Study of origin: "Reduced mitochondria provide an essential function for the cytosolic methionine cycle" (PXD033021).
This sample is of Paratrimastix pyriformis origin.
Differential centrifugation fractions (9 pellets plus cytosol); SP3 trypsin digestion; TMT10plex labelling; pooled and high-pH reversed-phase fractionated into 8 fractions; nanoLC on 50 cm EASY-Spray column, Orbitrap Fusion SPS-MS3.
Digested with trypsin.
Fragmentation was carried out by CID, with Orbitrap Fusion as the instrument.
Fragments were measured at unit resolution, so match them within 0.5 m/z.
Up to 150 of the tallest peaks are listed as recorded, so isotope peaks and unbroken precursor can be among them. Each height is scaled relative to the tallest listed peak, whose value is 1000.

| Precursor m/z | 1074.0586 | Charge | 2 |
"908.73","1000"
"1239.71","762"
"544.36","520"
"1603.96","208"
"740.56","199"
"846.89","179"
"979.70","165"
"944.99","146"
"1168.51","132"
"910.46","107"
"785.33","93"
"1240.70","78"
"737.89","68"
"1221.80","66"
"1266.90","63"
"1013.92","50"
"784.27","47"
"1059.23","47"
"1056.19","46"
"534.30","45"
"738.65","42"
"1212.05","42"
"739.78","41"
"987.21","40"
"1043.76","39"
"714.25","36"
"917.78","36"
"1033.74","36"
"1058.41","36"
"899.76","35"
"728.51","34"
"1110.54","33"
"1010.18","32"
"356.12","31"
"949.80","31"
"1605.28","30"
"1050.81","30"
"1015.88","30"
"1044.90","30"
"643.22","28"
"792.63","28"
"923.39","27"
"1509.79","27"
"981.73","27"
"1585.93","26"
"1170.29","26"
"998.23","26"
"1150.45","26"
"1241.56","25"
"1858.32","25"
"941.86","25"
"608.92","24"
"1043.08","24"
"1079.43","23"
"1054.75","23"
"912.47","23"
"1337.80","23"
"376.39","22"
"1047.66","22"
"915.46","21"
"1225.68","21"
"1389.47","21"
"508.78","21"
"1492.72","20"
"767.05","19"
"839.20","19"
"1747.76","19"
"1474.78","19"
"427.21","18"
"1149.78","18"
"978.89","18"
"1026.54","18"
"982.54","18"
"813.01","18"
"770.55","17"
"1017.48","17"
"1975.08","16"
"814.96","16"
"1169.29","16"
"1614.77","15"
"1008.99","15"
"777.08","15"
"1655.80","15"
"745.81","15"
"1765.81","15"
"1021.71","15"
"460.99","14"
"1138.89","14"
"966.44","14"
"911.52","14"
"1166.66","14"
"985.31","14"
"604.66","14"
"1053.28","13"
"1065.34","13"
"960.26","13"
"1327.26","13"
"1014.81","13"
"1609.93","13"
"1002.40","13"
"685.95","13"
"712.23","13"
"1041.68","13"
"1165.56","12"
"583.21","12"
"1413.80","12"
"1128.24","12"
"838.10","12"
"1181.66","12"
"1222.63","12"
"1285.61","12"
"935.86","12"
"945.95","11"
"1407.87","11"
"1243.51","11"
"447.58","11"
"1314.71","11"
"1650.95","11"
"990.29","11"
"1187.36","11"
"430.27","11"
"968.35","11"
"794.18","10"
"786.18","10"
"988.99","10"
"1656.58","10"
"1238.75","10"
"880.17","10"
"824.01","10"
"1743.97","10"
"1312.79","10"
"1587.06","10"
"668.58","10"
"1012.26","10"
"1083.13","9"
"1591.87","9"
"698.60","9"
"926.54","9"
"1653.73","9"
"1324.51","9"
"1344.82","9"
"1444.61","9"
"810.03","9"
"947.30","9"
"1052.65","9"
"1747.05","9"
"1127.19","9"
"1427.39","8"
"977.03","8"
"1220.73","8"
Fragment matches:
- 376.39: y1
- 544.36: y3
- 740.56: y5
- 908.73: y7
- 979.70: y8
- 1050.81: y9
- 1266.90: y11
- 1337.80: y12
- 846.89: y15^2
- 944.99: y17^2
- 356.12: b3
- 1168.51: b11
- 1239.71: b12
- 1603.96: b16
- 1033.74: y9-17
- 534.30: b5-18
- 792.63: b7-18
- 1079.43: b10-18
- 1221.80: b12-18
- 1585.93: b16-18
- 1222.63: b12-18 iso1
- 1240.70: b12 iso1
- 1587.06: b16-18 iso1
Leading candidate: [Acetyl]-SEPVPEEATDAAPAPVPAK[TMT6plex]
Assignment confidence: near certain
Calculated mass: 2146.0997 Da | Stretches of unproven order: S1-E2, P5-E7, T9-D10, P13-A14, P15-V16, P17-A18